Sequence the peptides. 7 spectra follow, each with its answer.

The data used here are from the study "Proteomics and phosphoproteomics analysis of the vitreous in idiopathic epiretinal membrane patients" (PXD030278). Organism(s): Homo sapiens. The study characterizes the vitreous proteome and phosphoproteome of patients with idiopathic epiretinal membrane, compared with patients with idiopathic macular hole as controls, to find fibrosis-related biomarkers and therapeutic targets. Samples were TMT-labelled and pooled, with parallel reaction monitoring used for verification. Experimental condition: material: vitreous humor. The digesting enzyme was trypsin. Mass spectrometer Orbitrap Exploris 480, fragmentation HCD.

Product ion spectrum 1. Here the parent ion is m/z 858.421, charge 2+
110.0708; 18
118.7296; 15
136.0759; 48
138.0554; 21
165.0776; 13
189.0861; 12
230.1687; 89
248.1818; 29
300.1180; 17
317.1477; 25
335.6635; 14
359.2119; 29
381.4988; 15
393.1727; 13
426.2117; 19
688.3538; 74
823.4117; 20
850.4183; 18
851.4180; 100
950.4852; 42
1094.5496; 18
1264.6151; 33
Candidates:
1. [TMT6plex]-EPTMYVGSTSVQTS [90%]
Peak identities:
- 851.4180: b5
- 230.1687: cleaved tag
- 688.3538: b4
- 136.0759: immonium Y
- 950.4852: b6
- 1264.6151: b10-H2O
- 359.2119: b1
- 317.1477: y3-H2O
- 189.0861: y2-H2O

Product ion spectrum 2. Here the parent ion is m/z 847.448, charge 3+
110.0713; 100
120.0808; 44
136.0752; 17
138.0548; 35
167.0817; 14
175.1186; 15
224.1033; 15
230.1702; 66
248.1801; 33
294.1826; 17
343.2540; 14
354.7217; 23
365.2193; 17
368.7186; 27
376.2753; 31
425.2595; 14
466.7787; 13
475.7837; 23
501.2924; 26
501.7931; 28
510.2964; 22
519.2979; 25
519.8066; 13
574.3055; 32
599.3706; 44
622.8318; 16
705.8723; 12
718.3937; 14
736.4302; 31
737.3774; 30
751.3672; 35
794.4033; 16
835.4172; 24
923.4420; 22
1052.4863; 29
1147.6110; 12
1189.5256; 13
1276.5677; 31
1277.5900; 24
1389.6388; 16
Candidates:
1. [TMT6plex]-LQGAHLTSILSHEEQMFVNR picked at isotope +1 [99%]
Peak identities:
- 110.0713: immonium H
- 230.1702: cleaved tag
- 120.0808: immonium F
- 599.3706: b4
- 736.4302: b5
- 1276.5677: y10
- 1052.4863: y8
- 368.7186: b5^2
- 519.2979: b8^2
- 475.7837: b7^2
- 923.4420: y7
- 510.2964: b8-H2O^2
- 1389.6388: y11
- 794.4033: y6
- 175.1186: y1
- 425.2595: b6^2
- 343.2540: b1
- 1189.5256: y9
- 466.7787: b7-H2O^2

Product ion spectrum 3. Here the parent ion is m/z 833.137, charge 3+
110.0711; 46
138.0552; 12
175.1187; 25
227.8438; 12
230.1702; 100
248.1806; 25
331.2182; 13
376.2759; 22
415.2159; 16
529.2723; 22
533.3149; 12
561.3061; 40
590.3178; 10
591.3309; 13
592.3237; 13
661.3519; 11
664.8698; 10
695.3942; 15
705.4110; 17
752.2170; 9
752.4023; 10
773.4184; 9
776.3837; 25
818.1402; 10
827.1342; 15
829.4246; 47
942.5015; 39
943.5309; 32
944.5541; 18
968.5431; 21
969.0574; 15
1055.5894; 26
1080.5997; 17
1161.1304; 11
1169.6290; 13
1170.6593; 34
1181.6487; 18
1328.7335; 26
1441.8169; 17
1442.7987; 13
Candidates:
1. [TMT6plex]-TTEPNGLILFTHGK[TMT6plex]PQER picked at isotope +1 [99%]
Peak identities:
- 230.1702: cleaved tag
- 829.4246: b6
- 110.0711: immonium H
- 561.3061: b3
- 942.5015: b7
- 1328.7335: y9
- 1055.5894: b8
- 175.1187: y1
- 529.2723: y4
- 968.5431: y15^2
- 1181.6487: y8
- 1441.8169: y10
- 1080.5997: y7
- 827.1342: prec-NH3^3
- 331.2182: b1
- 591.3309: y8^2
- 533.3149: a3
- 664.8698: y9^2

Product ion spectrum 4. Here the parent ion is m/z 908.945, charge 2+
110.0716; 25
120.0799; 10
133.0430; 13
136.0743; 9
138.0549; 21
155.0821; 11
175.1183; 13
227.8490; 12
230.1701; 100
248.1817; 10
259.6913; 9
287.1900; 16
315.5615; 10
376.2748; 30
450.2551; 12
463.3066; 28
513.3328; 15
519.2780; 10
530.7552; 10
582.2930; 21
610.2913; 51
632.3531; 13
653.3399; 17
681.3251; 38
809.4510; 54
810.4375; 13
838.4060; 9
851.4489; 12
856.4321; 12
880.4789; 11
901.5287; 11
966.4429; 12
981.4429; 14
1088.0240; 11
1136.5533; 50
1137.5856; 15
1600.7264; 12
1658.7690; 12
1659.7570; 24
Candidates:
1. [TMT6plex]-GYC[Carbamidomethyl]APGMEC[Carbamidomethyl]VK[TMT6plex]S [99%]
Peak identities:
- 230.1701: cleaved tag
- 610.2913: b3
- 1136.5533: y8
- 681.3251: b4
- 463.3066: y2
- 582.2930: a3
- 287.1900: b1
- 133.0430: immonium C(cam)
- 856.4321: b11^2
- 966.4429: b7
- 450.2551: b2
- 851.4489: y5
- 136.0743: immonium Y

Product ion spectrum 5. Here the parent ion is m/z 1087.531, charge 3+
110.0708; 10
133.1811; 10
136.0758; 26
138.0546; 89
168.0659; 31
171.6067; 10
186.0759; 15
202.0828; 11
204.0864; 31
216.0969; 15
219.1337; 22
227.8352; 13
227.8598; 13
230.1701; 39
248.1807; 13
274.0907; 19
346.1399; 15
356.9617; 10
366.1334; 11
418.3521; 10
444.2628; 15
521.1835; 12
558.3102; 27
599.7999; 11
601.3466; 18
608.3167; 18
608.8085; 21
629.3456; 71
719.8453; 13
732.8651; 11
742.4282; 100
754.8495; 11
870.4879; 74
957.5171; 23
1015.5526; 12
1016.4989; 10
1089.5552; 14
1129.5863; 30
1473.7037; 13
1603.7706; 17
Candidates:
1. [TMT6plex]-VDNALQSGNSQESVTEQDSK[TMT6plex]DSTYSL [90%]
Peak identities:
- 742.4282: b5
- 870.4879: b6
- 629.3456: b4
- 230.1701: cleaved tag
- 1129.5863: y8
- 558.3102: b3
- 136.0758: immonium Y
- 957.5171: b7
- 219.1337: y2
- 601.3466: a4
- 444.2628: b2
- 216.0969: internal QS
- 202.0828: internal NS

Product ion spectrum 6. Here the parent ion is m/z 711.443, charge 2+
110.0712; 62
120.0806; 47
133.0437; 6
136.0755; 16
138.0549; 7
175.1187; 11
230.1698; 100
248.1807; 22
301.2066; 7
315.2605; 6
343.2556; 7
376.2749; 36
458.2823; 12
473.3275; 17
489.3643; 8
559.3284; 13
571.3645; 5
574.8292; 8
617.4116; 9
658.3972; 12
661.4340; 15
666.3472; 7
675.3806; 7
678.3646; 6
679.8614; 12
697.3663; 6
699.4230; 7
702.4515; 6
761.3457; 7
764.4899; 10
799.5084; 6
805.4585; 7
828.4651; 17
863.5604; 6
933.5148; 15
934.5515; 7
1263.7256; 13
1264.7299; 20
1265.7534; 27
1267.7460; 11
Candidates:
1. [TMT6plex]-TK[Succinyl]VFQLK[TMT6plex] [90%]
Peak identities:
- 230.1698: cleaved tag
- 120.0806: immonium F
- 376.2749: y1
- 933.5148: b5
- 559.3284: b2
- 658.3972: b3
- 764.4899: y4
- 617.4116: y3
- 489.3643: y2
- 805.4585: b4
- 863.5604: y5

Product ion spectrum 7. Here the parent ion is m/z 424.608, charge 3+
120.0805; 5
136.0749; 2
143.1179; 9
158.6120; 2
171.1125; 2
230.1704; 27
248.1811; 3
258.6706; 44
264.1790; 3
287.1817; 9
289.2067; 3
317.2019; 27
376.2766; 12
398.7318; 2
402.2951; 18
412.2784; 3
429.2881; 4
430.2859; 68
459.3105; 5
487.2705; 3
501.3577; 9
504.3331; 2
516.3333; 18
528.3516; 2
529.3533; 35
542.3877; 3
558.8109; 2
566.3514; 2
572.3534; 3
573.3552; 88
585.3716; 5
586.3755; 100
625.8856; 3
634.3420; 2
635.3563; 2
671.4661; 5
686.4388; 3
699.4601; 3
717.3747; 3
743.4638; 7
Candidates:
1. [TMT6plex]-SLVGLGGT[Dehydrated]K[TMT6plex] [90%]
Peak identities:
- 586.3755: b4
- 573.3552: y4
- 430.2859: b2
- 258.6706: y3^2
- 529.3533: b3
- 317.2019: b1
- 230.1704: cleaved tag
- 516.3333: y3
- 402.2951: a2
- 376.2766: y1
- 501.3577: a3
- 143.1179: internal GL-CO
- 287.1817: y4^2
- 743.4638: y6
- 671.4661: a5
- 459.3105: y2
- 699.4601: b5
- 412.2784: b2-H2O
- 289.2067: a1
- 686.4388: y5
- 171.1125: internal GL